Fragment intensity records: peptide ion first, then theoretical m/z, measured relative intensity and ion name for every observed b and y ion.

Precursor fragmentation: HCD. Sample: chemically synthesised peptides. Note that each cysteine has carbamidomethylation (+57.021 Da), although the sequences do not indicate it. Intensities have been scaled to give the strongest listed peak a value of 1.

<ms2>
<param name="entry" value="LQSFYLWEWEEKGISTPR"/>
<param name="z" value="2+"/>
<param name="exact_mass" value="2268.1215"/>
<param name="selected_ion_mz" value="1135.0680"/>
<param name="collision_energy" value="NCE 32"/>
<mz_array>175.119 242.150 272.172 329.182 373.219 460.251 476.250 573.336 601.812 630.357 639.314 666.333 752.398 758.452 759.373 815.915 887.495 897.446 938.477 970.981 999.486 1014.497 1016.537 1067.520 1078.526 1202.616 1253.599 1331.659 1382.642 1517.738 1630.822 1696.801 1793.886 1809.885 1940.954</mz_array>
<intensity_array>0.060 0.460 0.280 0.320 0.120 0.300 0.080 0.080 0.040 0.510 0.140 0.030 0.070 0.330 0.100 0.110 0.330 0.130 0.050 0.090 0.010 0.220 0.380 0.060 0.050 0.800 0.020 0.770 0.020 1.000 0.420 0.020 0.210 0.020 0.040</intensity_array>
<ann>"y1" "b2" "y2" "b3" "y3" "y4" "b4" "y5" "y10^2" "y6" "b5" "y11^2" "b6" "y7" "y12^2" "y13^2" "y8" "y14^2" "b7" "y15^2" "b16^2" "y16^2" "y9" "b8" "y17^2" "y10" "b9" "y11" "b10" "y12" "y13" "b13" "y14" "b14" "y15"</ann>
</ms2>

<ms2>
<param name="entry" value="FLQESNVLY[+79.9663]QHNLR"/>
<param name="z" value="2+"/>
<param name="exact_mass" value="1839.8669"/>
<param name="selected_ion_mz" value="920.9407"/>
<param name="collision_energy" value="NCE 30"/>
<mz_array>175.119 261.160 288.203 389.218 402.246 518.261 539.305 662.314 667.363 818.404 910.393 1023.477 1122.546 1236.589 1323.620</mz_array>
<intensity_array>0.270 0.220 0.070 0.220 0.220 0.080 0.240 0.070 0.420 0.090 0.630 1.000 0.360 0.290 0.600</intensity_array>
<ann>"y1" "b2" "y2" "b3" "y3" "b4" "y4" "y10^2" "y5" "b7" "y6" "y7" "y8" "y9" "y10"</ann>
</ms2>

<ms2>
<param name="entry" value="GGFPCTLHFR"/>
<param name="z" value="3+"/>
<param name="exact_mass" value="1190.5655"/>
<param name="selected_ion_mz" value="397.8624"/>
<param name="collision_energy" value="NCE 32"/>
<mz_array>115.050 175.119 230.127 262.119 286.669 322.187 337.193 417.208 459.246 465.734 539.269 572.330 673.378 833.409 930.461</mz_array>
<intensity_array>0.080 0.310 0.110 0.040 0.030 0.330 0.050 0.360 0.460 0.680 0.030 0.350 0.950 1.000 0.030</intensity_array>
<ann>"b2" "y1" "y3^2" "b3" "y4^2" "y2" "y5^2" "y6^2" "y3" "y7^2" "y8^2" "y4" "y5" "y6" "y7"</ann>
</ms2>

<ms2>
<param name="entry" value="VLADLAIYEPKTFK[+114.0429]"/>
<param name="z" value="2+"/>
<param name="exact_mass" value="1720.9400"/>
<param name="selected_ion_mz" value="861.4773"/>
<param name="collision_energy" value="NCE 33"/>
<mz_array>213.160 261.156 284.197 399.224 408.224 509.272 512.308 583.345 637.367 696.429 731.403 734.420 859.492 863.462 988.535 1026.526 1139.609 1210.647 1323.731 1438.758 1509.795</mz_array>
<intensity_array>0.260 0.140 0.120 0.270 0.130 0.090 0.110 0.180 0.040 0.030 0.010 1.000 0.010 0.110 0.010 0.390 0.240 0.230 0.040 0.050 0.050</intensity_array>
<ann>"b2" "y1" "b3" "b4" "y2" "y3" "b5" "b6" "y4" "b7" "b13^2" "y5" "b8" "y6" "b9" "y7" "y8" "y9" "y10" "y11" "y12"</ann>
</ms2>

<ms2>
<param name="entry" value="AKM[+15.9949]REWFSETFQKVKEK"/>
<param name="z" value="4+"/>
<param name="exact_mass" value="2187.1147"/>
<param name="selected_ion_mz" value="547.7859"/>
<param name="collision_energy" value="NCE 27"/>
<mz_array>147.113 483.237 503.319 504.298 591.274 612.335 631.414 641.798 663.668 681.344 685.869</mz_array>
<intensity_array>0.333 0.167 0.333 0.167 0.167 0.500 0.167 0.333 1.000 0.167 0.333</intensity_array>
<ann>"y1" "b7^2" "y4" "y8^2" "b9^2" "y10^2" "y5" "b10^2" "y15^3" "b16^3" "y11^2"</ann>
</ms2>

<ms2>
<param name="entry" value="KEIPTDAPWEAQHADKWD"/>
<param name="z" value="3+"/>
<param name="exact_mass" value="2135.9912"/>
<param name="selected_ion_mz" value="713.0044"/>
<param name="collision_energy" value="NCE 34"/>
<mz_array>134.045 258.145 320.124 371.229 386.175 426.727 448.219 485.723 519.766 550.244 563.246 569.329 584.288 634.283 643.283 684.356 691.810 755.393 771.342 784.842 835.366 845.397 852.446 883.892 899.401 909.444 970.438 1038.526 1099.480 1167.568 1285.560 1366.664 1382.612 1453.650</mz_array>
<intensity_array>0.042 0.403 0.236 1.000 0.250 0.028 0.194 0.028 0.014 0.028 0.181 0.028 0.042 0.181 0.042 0.181 0.250 0.347 0.305 0.028 0.042 0.042 0.028 0.236 0.042 0.028 0.167 0.069 0.083 0.014 0.056 0.028 0.167 0.028</intensity_array>
<ann>"y1" "b2" "y2" "b3" "y6^2" "b8^2" "y3" "y8^2" "b9^2" "y9^2" "y4" "b5" "b10^2" "y5" "y10^2" "b6" "y11^2" "b7" "y6" "y13^2" "y14^2" "b15^2" "b8" "y15^2" "y7" "b16^2" "y8" "b9" "y9" "b10" "y10" "b12" "y11" "y12"</ann>
</ms2>

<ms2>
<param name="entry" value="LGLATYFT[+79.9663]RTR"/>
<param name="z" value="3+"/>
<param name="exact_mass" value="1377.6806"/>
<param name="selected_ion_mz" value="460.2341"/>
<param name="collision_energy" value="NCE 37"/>
<mz_array>171.113 175.119 216.638 276.167 284.197 432.268 633.306</mz_array>
<intensity_array>1.000 0.640 0.100 0.150 0.060 0.060 0.070</intensity_array>
<ann>"b2" "y1" "y3^2" "y2" "b3" "y3" "y10^2"</ann>
</ms2>

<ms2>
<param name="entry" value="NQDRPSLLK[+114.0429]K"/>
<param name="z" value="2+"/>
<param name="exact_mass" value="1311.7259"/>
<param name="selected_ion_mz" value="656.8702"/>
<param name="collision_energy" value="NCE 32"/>
<mz_array>147.113 243.109 358.136 389.251 406.206 462.749 478.306 502.335 514.237 535.819 583.817 599.849 615.419 698.322 799.504 811.406 924.490 955.605 1070.632 1166.628</mz_array>
<intensity_array>0.320 0.060 0.040 0.590 0.030 0.030 0.170 0.100 0.180 0.040 0.170 0.310 0.030 0.060 0.120 0.280 1.000 0.060 0.120 0.420</intensity_array>
<ann>"y1" "b2" "b3" "y2" "b7^2" "b8^2" "y7^2" "y3" "b4" "y8^2" "b9^2" "y9^2" "y4" "b6" "y6" "b7" "b8" "y7" "y8" "b9"</ann>
</ms2>

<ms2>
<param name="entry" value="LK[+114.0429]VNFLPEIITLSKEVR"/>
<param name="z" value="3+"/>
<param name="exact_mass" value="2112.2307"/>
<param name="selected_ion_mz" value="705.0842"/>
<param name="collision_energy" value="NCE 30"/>
<mz_array>175.119 274.187 356.229 415.250 416.748 455.298 473.290 528.298 529.832 531.325 618.357 642.880 699.422 716.409 731.441 772.956 829.493 829.977 832.489 879.512 945.573 1055.588 1058.657 1168.672 1187.699 1284.752</mz_array>
<intensity_array>0.120 0.100 0.310 0.080 0.110 0.200 0.090 0.060 0.080 0.090 0.370 1.000 0.410 0.340 0.250 0.190 0.440 0.390 0.490 0.620 0.390 0.200 0.170 0.080 0.080 0.630</intensity_array>
<ann>"y1" "y2" "b2" "b6^2" "y7^2" "b3" "y8^2" "b8^2" "y9^2" "y4" "y5" "y11^2" "y12^2" "b5" "y6" "y13^2" "b6" "y14^2" "y7" "y15^2" "y8" "b8" "y9" "b9" "y10" "y11"</ann>
</ms2>